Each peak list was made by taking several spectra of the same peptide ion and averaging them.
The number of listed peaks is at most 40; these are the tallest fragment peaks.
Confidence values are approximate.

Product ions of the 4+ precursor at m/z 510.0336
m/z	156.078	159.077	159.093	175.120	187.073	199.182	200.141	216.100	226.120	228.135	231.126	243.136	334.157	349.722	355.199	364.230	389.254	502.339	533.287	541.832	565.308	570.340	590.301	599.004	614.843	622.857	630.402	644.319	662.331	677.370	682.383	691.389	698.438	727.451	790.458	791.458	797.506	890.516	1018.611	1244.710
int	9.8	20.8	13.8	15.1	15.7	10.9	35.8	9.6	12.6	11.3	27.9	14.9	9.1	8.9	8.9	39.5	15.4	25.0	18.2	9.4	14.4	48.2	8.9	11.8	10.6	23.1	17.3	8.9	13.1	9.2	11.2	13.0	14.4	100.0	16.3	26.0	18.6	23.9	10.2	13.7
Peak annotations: y1 +R at 175.120, y3 +TI at 389.254, y4 +L at 502.339, y5 +Q at 630.402, y6 +P at 727.451, y6²⁺ at 364.230, y7 +Y at 890.516, y8 +K at 1018.611, y10 +PE at 1244.710, y10²⁺ at 622.857, y11²⁺ +H at 691.389, y15³⁺ at 599.004, b2 +LE at 243.136, y11-H2O²⁺ at 682.383, b10-H2O²⁺ at 565.308, internal DA-CO at 159.077, internal DA at 187.073, internal PQ at 226.120, internal PEK at 355.199
Interpretation: LEDAVKHPEKYPQLTIR
Confidence: confident
PTMs: none
Molecular formula: C92H149N25O27
Monoisotopic mass: 2036.1055 Da
Share of listed intensity explained: 55%
Backbone bonds with an ion: 10 of 16
From protein: Autonomous glycyl radical cofactor (grcA, P68066)
Position in protein: 83-99
Organism: Escherichia coli

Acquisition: Taxonomy: Escherichia coli. Peptide fragmentation: HCD.